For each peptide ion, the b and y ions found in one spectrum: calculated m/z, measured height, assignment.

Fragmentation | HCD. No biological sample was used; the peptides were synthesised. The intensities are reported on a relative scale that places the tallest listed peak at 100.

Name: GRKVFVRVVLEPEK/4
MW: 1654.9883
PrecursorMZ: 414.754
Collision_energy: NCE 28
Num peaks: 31
147.113 42 y1
187.108 23 y3^2
214.130 3 b2
221.150 8 b4^2
276.155 9 y2
281.849 3 b7^3
294.684 3 b5^2
314.871 4 b8^3
342.225 18 b3
347.894 25 b9^3
373.208 74 y3
385.589 15 b10^3
405.908 1 y10^3
422.269 9 b7^2
428.603 21 b11^3
438.931 1 y11^3
441.293 4 b4
460.954 1 b12^3
471.803 9 b8^2
502.251 6 y4
503.968 1 b13^3
521.338 77 b9^2
534.824 17 y9^2
577.880 100 b10^2
588.362 2 b5
608.358 31 y10^2
615.335 5 y5
642.401 93 b11^2
657.893 2 y11^2
690.927 2 b12^2
843.531 4 b7

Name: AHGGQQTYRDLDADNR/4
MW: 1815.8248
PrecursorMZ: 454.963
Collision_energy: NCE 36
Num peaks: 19
175.119 20 y1
209.103 70 b2
226.106 6 b5^2
238.117 1 y4^2
266.125 13 b3
289.162 100 y2
323.146 18 b4
404.189 39 y3
451.205 21 b5
475.226 43 y4
487.736 4 y8^2
500.241 6 b9^2
557.755 2 b10^2
569.268 20 y9^2
579.263 8 b6
590.253 18 y5
619.792 21 y10^2
703.337 6 y6
818.364 7 y7

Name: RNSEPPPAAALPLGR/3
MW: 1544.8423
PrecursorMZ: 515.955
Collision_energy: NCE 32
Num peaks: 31
175.119 7 y1
221.642 14 y4^2
232.140 4 y2
244.117 4 b4^2
271.151 2 b2
278.184 3 y5^2
292.643 25 b5^2
341.169 39 b6^2
345.224 5 y3
358.183 4 b3
389.696 31 b7^2
425.214 32 b8^2
433.266 4 y9^2
442.277 100 y4
460.733 25 b9^2
481.793 12 y10^2
487.226 81 b4
496.251 7 b10^2
530.319 4 y11^2
555.361 19 y5
584.279 54 b5
626.398 27 y6
681.331 2 b6
697.436 28 y7
768.473 21 y8
849.421 13 b8
865.525 33 y9
920.458 6 b9
962.578 3 y10
991.496 15 b10
1104.580 2 b11

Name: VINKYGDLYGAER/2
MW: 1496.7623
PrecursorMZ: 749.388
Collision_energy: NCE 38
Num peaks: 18
175.119 30 y1
213.160 25 b2
304.162 4 y2
327.203 6 b3
375.199 4 y3
432.220 14 y4
455.298 1 b4
586.291 8 y10^2
595.283 16 y5
618.361 8 b5
643.312 2 y11^2
708.367 71 y6
790.409 1 b7
823.394 13 y7
880.416 85 y8
1043.479 100 y9
1171.574 17 y10
1285.617 21 y11